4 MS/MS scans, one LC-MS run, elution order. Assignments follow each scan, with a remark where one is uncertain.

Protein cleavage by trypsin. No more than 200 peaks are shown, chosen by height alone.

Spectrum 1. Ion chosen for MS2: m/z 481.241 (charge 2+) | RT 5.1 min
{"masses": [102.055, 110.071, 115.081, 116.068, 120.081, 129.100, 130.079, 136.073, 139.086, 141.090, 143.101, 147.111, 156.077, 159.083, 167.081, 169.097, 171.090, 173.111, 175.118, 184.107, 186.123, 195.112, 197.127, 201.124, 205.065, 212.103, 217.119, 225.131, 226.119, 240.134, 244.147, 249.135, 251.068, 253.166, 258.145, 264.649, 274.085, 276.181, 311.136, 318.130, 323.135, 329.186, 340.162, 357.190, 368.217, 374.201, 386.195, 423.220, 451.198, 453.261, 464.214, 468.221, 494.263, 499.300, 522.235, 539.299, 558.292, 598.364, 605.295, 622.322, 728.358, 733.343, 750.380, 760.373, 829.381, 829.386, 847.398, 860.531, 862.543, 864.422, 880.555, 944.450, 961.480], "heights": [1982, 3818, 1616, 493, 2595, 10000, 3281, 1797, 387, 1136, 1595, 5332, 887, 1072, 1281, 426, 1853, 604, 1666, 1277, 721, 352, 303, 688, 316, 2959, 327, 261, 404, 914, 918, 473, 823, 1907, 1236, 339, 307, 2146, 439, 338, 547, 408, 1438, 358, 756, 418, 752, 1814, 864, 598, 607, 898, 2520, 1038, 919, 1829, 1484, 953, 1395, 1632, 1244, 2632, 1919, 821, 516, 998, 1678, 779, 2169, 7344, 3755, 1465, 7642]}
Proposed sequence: PNQQAFEK (99%)
Matched peaks: p (961.480), y7 (864.422), y1 (147.111), b2 (212.103), F immonium (120.081), y4 (494.263), E immonium (102.055), y6 (750.380), y3 (423.220), y7-17 (847.398), y5 (622.322), b3 (340.162), y5-17 (605.295), a2 (184.107), y2-18 (258.145), b5-17 (522.235), b4 (468.221), b4-17 (451.198), b3-17 (323.135)

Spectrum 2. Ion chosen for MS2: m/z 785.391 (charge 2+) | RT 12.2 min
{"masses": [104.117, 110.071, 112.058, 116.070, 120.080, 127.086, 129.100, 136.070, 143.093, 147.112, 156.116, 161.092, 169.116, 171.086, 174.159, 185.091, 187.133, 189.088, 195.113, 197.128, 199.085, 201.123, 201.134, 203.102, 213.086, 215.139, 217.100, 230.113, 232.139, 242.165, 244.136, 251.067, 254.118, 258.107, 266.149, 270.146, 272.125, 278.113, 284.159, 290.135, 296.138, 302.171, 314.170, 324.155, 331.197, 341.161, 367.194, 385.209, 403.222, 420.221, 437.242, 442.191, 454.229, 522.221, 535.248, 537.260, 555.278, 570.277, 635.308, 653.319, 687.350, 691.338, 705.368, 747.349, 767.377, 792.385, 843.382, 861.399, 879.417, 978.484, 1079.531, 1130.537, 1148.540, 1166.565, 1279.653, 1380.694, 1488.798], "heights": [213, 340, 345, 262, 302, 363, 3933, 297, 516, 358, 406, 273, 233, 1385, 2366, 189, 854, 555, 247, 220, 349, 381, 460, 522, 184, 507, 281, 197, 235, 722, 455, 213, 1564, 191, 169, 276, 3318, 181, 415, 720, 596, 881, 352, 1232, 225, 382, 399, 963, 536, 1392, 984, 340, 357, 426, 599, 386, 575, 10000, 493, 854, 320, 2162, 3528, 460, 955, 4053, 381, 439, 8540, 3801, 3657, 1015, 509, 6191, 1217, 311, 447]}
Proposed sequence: STTLSTVSTGVDSTGR picked at isotope +1 (90%)
Matched peaks: y9 (879.417), y12 (1166.565), y8 (792.385), y10 (978.484), y11 (1079.531), b3-18 (272.125), y7 (691.338), y4 (420.221), y13 (1279.653), b4-18 (385.209), internal TLS (302.171), b3 (290.135), y5 (535.248), b2 (189.088), b4 (403.222), internal TT (203.102), internal TL (215.139), y9-18 (861.399), internal TLS-18 (284.159), internal LS (201.123), y14 (1380.694), a2 (161.092), y2 (232.139), internal TL-18 (197.128), internal TT-18 (185.091)

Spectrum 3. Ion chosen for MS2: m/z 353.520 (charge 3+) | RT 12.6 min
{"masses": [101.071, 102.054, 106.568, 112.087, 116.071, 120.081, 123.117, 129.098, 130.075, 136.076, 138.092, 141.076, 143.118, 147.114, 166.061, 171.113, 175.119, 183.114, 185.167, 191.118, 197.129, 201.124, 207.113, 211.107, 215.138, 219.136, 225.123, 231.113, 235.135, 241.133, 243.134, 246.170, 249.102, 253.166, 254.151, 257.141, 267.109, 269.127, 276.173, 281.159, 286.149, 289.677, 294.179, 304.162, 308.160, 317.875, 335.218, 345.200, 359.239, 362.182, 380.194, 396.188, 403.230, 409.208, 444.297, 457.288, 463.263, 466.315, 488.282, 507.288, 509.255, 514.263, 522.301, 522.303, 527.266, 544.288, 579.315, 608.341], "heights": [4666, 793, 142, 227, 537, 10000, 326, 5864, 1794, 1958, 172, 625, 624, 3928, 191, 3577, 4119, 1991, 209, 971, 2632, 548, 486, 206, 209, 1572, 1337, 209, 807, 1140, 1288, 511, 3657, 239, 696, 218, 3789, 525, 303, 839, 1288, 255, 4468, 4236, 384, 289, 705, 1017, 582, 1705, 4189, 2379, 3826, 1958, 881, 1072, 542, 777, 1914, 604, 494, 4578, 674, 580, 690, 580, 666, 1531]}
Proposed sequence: EHLFQVER picked at isotope +1 (99%)
Matched peaks: F immonium (120.081), Q immonium (101.071), y4-17 (514.263), y2 (304.162), b3 (380.194), y1 (175.119), y3 (403.230), b2 (267.109), b2-18 (249.102), b3-18 (362.182), y2-18 (286.149), a1 (102.054), b4 (527.266), b4-18 (509.255), R-17 immonium (112.087), y4-18^2 (257.141)

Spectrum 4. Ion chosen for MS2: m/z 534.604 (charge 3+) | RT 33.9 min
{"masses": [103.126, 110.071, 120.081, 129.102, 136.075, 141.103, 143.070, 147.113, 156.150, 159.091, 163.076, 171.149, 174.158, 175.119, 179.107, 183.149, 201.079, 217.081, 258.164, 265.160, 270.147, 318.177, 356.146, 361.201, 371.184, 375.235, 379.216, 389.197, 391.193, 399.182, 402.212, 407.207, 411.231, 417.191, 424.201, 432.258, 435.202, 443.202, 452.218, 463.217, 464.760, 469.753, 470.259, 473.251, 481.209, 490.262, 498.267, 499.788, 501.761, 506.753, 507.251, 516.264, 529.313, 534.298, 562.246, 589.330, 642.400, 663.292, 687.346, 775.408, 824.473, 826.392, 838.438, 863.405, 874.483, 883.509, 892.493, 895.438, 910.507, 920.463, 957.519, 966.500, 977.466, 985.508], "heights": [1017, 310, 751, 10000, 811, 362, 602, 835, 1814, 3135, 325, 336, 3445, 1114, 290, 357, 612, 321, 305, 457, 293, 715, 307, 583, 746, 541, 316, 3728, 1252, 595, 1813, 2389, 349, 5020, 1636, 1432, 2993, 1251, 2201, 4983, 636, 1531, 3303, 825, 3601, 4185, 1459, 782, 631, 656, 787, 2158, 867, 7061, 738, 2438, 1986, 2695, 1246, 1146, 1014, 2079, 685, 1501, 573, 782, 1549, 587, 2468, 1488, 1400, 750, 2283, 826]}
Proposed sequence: KNLDPEEWVVSER picked at isotope +1 (80%)
Matched peaks: y4 (490.262), W immonium (159.091), y5 (589.330), b7 (826.392), y3 (391.193), y6 (775.408), y1 (175.119)